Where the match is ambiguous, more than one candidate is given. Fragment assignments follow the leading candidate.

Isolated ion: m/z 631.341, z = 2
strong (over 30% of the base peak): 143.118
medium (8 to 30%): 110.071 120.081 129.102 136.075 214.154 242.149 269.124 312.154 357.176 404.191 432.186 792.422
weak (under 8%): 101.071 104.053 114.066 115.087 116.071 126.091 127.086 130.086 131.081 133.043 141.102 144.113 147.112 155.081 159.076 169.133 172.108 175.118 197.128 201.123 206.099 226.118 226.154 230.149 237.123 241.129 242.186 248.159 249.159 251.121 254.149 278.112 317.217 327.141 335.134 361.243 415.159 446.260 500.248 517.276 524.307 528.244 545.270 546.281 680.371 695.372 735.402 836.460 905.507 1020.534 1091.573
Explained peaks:
m/z 147.112: y1 +K
m/z 248.159: y2 +T
m/z 361.243: y3 +I
m/z 524.307: y4 +Y
m/z 695.372: y6 +GN
m/z 792.422: y7 +P
m/z 905.507: y8 +L
m/z 1020.534: y9 +D
m/z 1091.573: y10 +A
m/z 242.149: b2 +[+57.0215]-LA
m/z 357.176: b3 +D
m/z 129.102: y1-H2O
m/z 130.086: y1-NH3
m/z 230.149: y2-H2O
m/z 143.118: a1
m/z 214.154: a2
m/z 127.086: internal-PG-CO
m/z 155.081: internal-PG
m/z 269.124: internal-PGN
m/z 278.112: internal-NY
m/z 335.134: internal-GNY
m/z 432.186: internal-PGNY
m/z 545.270: internal-PGNYI
m/z 136.075: immonium Y
Proposed sequence: [+57.0215]-LADLPGNYITK - 90%
Mods: carbamidomethylation on the N-terminus; Monoisotopic mass: 1260.6714 Da; Intensity explained: 65%; Cleavages seen: 9 of 10; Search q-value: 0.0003; Measured neutral mass: 1260.667 Da; Order not shown by the fragments: G6-N7

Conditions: Biological source: Rattus norvegicus. Conditions of this sample: method: nanoLC-MS/MS, data-dependent acquisition, label-free. The peptides come from proteins digested with trypsin.